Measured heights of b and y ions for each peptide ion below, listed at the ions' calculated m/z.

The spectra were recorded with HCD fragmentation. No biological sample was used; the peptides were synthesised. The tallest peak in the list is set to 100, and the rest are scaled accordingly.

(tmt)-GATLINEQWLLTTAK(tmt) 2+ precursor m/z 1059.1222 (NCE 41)
287.19 22 b1+
358.23 41 b2+
376.28 48 y1+
447.31 31 y2+
459.28 100 b3+
548.36 28 y3+
572.36 93 b4+
649.41 30 y4+
685.44 43 b5+
762.49 19 y5+
799.49 25 b6+
875.58 10 y6+
928.53 20 b7+
1056.59 23 b8+
1061.66 4 y7+
1189.71 1 y8+
1242.67 5 b9+
1355.75 3 b10+

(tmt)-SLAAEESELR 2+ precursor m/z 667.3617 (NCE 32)
175.12 52 y1+
288.20 100 y2+
317.20 32 b1+
417.25 3 y3+
430.29 27 b2+
501.32 33 b3+
504.28 34 y4+
572.36 29 b4+
633.32 24 y5+
701.40 44 b5+
762.36 6 y6+
830.45 33 b6+
833.40 15 y7+
904.44 21 y8+
917.48 18 b7+
1017.52 16 y9+
1046.52 53 b8+
1159.60 12 b9+

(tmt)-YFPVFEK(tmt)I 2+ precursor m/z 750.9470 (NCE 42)
393.23 100 b1+
489.36 24 y2+
540.30 45 b2+
618.40 17 y3+
637.35 6 b3+
736.42 12 b4+
765.47 26 y4+
864.54 7 y5+
883.49 6 b5+
961.59 25 y6+
1012.53 5 b6+
1108.66 7 y7+

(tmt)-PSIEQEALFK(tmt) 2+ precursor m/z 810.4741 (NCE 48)
327.22 5 b1+
376.28 50 y1+
414.26 100 b2+
523.34 31 y2+
527.34 32 b3+
636.43 10 y3+
656.38 46 b4+
707.47 9 y4+
784.44 26 b5+
836.51 2 y5+
913.48 29 b6+
964.57 2 y6+
984.52 11 b7+
1097.60 2 b8+

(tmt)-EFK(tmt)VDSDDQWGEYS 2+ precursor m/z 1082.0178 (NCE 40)
106.05 2 y1+
269.11 9 y2+
359.21 29 b1+
506.28 13 b2+
640.35 36 b7++
697.86 100 b8++
761.89 27 b9++
854.93 2 b10++
863.54 9 b3+
883.44 7 b11++
947.96 1 b12++
962.61 3 b4+
1077.63 9 b5+
1279.69 3 b7+
1394.72 6 b8+
1522.78 1 b9+

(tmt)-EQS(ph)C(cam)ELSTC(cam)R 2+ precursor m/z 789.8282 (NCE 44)
175.12 100 y1+
335.15 23 y2+
359.21 89 b1+
436.20 17 y3+
487.27 37 b2+
523.23 32 y4+
636.31 43 y5+
765.36 13 y6+
925.39 13 y7+

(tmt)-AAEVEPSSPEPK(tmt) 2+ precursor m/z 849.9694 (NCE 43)
301.21 40 b1+
372.24 34 b2+
376.28 15 y1+
473.33 100 y2+
501.29 87 b3+
600.36 28 b4+
602.37 2 y3+
699.42 15 y4+
729.40 28 b5+
786.46 5 y5+
826.45 2 b6+
873.49 2 y6+
913.48 3 b7+
970.54 9 y7+
1000.51 2 b8+
1099.58 1 y8+
1198.65 1 y9+
1226.61 1 b10+

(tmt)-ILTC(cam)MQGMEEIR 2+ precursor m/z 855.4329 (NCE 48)
175.12 100 y1+
288.20 84 y2+
343.25 91 b1+
417.25 17 y3+
456.34 46 b2+
546.29 5 y4+
557.39 32 b3+
717.42 35 b4+
734.35 8 y6+
848.46 10 b5+
862.41 4 y7+
976.52 5 b6+
993.45 4 y8+
1033.54 10 b7+
1153.48 3 y9+
1254.53 3 y10+
1367.61 5 y11+

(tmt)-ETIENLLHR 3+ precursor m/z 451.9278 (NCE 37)
156.59 5 y2++
175.12 44 y1+
213.13 1 y3++
312.18 36 y2+
359.21 28 b1+
425.26 49 y3+
460.26 100 b2+
538.35 21 y4+
573.34 53 b3+
652.39 29 y5+
702.39 45 b4+
781.43 11 y6+
816.43 44 b5+
929.51 4 b6+

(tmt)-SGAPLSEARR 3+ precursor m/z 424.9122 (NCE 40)
175.12 46 y1+
201.63 20 y3++
266.15 2 y4++
309.67 4 y5++
317.20 3 b1+
331.22 1 y2+
374.22 17 b2+
402.26 5 y3+
414.74 13 y7++
445.26 100 b3+
450.26 2 y8++
478.77 5 y9++
531.30 2 y4+
542.31 2 b4+
549.81 4 b9++
618.33 9 y5+
655.40 5 b5+
731.42 2 y6+
742.43 2 b6+
828.47 3 y7+
871.47 2 b7+

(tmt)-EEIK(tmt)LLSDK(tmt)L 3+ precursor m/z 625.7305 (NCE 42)
359.21 40 b1+
479.80 50 b4++
488.26 69 b2+
489.36 100 y2+
536.34 42 b5++
592.89 28 b6++
601.34 27 b3+
604.39 14 y3+
636.40 11 b7++
637.93 13 y7++
691.42 61 y4+
693.92 74 b8++
758.99 17 y9++
804.50 53 y5+
917.59 28 y6+
958.60 5 b4+
1071.68 5 b5+
1184.77 4 b6+
1274.84 2 y7+
1386.82 4 b8+